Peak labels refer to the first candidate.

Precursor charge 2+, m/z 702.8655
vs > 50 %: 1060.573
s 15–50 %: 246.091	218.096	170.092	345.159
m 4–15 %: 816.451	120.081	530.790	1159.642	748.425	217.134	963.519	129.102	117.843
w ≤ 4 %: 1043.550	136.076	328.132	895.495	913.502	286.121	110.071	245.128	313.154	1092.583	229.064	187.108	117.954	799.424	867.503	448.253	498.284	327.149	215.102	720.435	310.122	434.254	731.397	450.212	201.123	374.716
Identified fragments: 313.154 [y2 +FF], 450.212 [y3 +H], 816.451 [y6 +PRL], 963.519 [y7 +F], 1060.573 [y8 +P], 530.790 [y8++], 1159.642 [y9 +V], 246.091 [b2 +NM], 345.159 [b3 +V], 1092.583 [b9], 799.424 [y6-NH3], 1043.550 [y8-NH3], 229.064 [b2-NH3], 327.149 [b3-H2O], 328.132 [b3-NH3], 218.096 [a2], 217.134 [int PF-CO], 245.128 [int PF], 498.284 [int PFPR], 748.425 [int PFPRLH], 110.071 [immonium H], 120.081 [immonium F]
Sequence: NMVPFPRLHFF
Assignment confidence: 99%
Alternatives: nothing close
Formula: C69H97N17O13S
Calculated mass: 1403.7172 Da
Matched intensity: 82%
Cleavages seen: 6 of 10
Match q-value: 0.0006

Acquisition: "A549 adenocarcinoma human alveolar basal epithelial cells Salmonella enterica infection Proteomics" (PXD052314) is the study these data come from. The study's record names Escherichia coli and Homo sapiens. Recorded for this sample: strain: A549; material: cells. Enzyme: none (no digestion step). MS2 spectra: HCD, acquired on Orbitrap Exploris 480.